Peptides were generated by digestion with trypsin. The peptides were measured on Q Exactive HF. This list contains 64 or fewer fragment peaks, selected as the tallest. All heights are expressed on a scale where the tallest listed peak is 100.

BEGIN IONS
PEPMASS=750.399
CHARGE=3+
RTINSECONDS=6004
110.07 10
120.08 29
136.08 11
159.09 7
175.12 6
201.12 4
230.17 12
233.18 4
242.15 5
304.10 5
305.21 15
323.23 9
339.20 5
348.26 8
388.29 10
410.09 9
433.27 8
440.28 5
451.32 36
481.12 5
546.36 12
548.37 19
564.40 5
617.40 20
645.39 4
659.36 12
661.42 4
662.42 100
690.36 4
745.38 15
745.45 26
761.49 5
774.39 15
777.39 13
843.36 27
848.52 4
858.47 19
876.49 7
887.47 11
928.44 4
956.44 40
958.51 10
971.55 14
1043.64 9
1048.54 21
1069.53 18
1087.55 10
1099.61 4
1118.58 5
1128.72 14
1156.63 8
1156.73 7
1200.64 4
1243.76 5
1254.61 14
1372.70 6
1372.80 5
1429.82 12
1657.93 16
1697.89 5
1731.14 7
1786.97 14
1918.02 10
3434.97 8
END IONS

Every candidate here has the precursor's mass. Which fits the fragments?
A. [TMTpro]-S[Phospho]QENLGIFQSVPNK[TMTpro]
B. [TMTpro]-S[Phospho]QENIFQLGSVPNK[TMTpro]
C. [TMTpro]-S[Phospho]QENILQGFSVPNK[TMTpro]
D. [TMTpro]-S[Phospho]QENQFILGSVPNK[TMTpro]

C - [TMTpro]-S[Phospho]QENILQGFSVPNK[TMTpro]. Compare the matched b and y ions: 6 for A, 6 for B, 8 for C and 5 for D.

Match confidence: 98%
Fragment ions:
- 120.08: imm. F
- 242.15: internal LQ
- 305.21: cleaved tag
- 451.32: y1
- 645.39: y3-NH3
- 662.42: y3
- 745.38: b4-H3PO4
- 761.49: y4
- 843.36: b4
- 848.52: y5
- 858.47: b5-H3PO4
- 928.44: a5
- 956.44: b5
- 971.55: b6-H3PO4
- 1069.53: b6
- 1099.61: b7-H3PO4
- 1156.63: b8-H3PO4
- 1254.61: b8